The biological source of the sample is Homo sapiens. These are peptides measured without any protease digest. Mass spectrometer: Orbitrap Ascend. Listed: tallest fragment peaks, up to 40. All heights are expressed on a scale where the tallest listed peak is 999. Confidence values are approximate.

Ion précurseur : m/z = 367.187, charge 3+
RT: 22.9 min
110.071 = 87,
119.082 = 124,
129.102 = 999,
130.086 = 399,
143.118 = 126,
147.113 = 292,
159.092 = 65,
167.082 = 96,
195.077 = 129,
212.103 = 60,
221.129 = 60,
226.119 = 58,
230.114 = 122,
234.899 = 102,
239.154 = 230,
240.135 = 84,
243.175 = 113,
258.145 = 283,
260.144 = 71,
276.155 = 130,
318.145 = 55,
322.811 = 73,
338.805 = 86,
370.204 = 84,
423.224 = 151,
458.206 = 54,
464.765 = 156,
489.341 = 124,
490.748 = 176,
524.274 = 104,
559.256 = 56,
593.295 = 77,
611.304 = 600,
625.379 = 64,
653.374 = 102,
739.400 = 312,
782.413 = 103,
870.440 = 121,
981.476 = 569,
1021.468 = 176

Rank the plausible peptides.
{"TQMKSTFEK": 0.99}

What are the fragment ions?
- y1-H2O, 129.10
- y1-NH3, 130.09
- y1, 147.11
- b2-H2O, 212.10
- b2, 230.11
- y2-H2O, 258.15
- internal MK, 260.14
- y2, 276.16
- y6^2, 370.20
- y3, 423.22
- y8-H2O^2, 490.75
- y4, 524.27
- b5-NH3, 559.26
- y5-H2O, 593.30
- y5, 611.30
- y6, 739.40
- y7, 870.44
- y8-NH3, 981.48

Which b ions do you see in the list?
b2.

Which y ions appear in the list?
y1, y2, y3, y4, y5, y6 and y7.

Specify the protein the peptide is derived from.
Vacuolar protein sorting-associated protein 37A (VPS37A, Q8NEZ2), residues 305 to 313.